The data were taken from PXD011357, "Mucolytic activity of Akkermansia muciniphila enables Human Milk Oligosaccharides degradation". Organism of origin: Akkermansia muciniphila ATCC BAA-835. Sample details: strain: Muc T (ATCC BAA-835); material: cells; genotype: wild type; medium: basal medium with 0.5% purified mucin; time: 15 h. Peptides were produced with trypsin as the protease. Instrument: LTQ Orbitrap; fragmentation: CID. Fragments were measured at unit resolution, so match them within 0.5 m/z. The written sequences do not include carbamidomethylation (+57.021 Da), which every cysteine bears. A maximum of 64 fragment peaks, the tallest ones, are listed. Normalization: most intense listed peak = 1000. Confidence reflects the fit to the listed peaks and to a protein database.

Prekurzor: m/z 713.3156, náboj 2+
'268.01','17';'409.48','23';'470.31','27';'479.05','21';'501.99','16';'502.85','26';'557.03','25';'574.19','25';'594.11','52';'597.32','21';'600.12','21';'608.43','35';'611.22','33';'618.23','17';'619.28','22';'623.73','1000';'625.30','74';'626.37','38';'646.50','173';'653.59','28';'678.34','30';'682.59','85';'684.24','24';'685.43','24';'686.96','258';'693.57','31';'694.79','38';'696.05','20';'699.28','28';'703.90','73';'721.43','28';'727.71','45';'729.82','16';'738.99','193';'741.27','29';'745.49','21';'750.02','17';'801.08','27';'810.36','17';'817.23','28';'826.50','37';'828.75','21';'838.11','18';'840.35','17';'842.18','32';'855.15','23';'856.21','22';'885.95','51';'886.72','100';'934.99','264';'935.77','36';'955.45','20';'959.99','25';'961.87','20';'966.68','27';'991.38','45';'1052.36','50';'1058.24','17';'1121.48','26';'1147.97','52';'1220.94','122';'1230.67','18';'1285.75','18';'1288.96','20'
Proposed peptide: EIMEALNEQYAD
Assignment confidence: very high, 99%
Modified residues: none
Elemental formula: C60H92N14O24S
Theoretical neutral mass: 1424.6130 Da
Share of listed intensity explained: 16%
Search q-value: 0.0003
Protein: methylmalonyl-CoA mutase (Amuc_1983, B2UNS8)
Matched peaks:
738.99 → y6
1052.36 → y9 +EAL
574.19 → b5
686.96 → b6 +L
801.08 → b7 +N
1058.24 → b9 +EQ
479.05 → y4-NH3